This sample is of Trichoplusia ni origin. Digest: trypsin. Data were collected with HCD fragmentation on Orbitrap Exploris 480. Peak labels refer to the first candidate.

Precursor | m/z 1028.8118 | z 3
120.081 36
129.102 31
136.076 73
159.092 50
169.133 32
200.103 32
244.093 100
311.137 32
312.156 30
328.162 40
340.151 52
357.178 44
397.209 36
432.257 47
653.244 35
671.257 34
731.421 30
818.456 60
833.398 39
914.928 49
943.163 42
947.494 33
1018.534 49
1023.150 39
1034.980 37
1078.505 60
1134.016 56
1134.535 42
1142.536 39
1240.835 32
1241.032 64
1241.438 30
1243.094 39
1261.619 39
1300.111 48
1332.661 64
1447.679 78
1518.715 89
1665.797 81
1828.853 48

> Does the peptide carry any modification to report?
None.

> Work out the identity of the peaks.
- 432.26: y3
- 731.42: y5
- 818.46: y6
- 947.49: y7
- 1018.53: y8
- 1261.62: y10
- 1332.66: y11
- 1447.68: y12
- 1518.72: y13
- 1665.80: y14
- 833.40: y14²⁺
- 1828.85: y15
- 914.93: y15²⁺
- 1078.51: y18²⁺
- 1142.54: y19²⁺
- 1300.11: y22²⁺
- 244.09: b2
- 357.18: b3
- 129.10: y1-H2O
- 1134.02: y19-NH3²⁺
- 340.15: b3-NH3
- 671.26: b6-NH3
- 200.10: internal QA
- 311.14: internal YF
- 328.16: internal QAQ
- 120.08: imm(F)
- 136.08: imm(Y)
- 159.09: imm(W)

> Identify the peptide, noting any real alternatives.
QDLEDSLQAQQYFADANEAESWIREK (0.99)